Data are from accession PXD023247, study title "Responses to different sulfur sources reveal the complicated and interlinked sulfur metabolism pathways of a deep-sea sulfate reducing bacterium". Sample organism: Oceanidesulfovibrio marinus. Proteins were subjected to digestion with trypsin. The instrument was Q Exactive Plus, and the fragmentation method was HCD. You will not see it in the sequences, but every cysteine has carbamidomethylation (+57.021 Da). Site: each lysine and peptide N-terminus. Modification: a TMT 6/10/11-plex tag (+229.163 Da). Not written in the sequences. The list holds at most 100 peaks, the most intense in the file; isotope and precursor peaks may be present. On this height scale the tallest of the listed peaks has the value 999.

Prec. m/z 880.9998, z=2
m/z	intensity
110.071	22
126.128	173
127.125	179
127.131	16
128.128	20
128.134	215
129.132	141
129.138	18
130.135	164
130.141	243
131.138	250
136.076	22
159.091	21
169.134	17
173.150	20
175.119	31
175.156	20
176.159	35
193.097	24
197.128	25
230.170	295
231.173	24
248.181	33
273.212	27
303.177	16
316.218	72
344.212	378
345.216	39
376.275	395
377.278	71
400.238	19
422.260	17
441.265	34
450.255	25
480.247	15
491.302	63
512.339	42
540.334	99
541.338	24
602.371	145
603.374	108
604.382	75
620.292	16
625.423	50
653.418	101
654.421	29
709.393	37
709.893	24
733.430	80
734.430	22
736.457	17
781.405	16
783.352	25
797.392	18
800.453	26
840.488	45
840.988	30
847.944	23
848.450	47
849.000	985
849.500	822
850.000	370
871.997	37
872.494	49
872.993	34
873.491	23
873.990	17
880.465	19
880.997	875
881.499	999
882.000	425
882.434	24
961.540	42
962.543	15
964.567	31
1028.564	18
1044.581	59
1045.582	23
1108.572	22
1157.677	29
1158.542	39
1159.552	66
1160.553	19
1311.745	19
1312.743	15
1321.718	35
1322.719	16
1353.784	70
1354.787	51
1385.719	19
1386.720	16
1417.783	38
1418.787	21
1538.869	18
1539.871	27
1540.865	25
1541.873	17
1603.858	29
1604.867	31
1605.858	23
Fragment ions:
126.128,tag reporter
127.125,tag reporter
127.131,tag reporter
128.128,tag reporter
128.134,tag reporter
129.132,tag reporter
129.138,tag reporter
130.135,tag reporter
130.141,tag reporter
131.138,tag reporter
230.170,intact tag
231.173,intact tag isotope
316.218,a1
344.212,b1
345.216,b1 isotope
376.275,y1
377.278,y1 isotope
441.265,b2
491.302,y2
512.339,a3
540.334,b3
541.338,b3 isotope
625.423,a4
653.418,b4
654.421,b4 isotope
709.393,y10++
709.893,y10++ isotope
733.430,y4
734.430,y4 isotope
736.457,b5-CH4SO
800.453,b5
848.450,y5
849.000,parent-CH4SO++
849.500,parent-CH4SO++ isotope
850.000,parent-CH4SO++ 2nd isotope
871.997,parent-H2O++
872.494,parent-H2O++ isotope
872.993,parent-H2O++ 2nd isotope
873.491,parent-H2O++ 3rd isotope
880.997,parent++
881.499,parent++ isotope
882.000,parent++ 2nd isotope
961.540,y6
962.543,y6 isotope
964.567,b7-CH4SO
1028.564,b7
1044.581,y7-CH4SO
1045.582,y7-CH4SO isotope
1108.572,y7
1321.718,b10-CH4SO
1322.719,b10-CH4SO isotope
1353.784,y10-CH4SO
1354.787,y10-CH4SO isotope
1385.719,b10
1386.720,b10 isotope
1417.783,y10
1418.787,y10 isotope
Best hit: NPVIM(ox)LDEIDK, 99%
Modified residues: oxidation on M5
Backbone bonds with an ion: 9 of 10
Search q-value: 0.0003
Protein match: Lon protease (lon, A0A6P1ZFG2)
Location: 448-458
Stretches of unproven order: E8-I9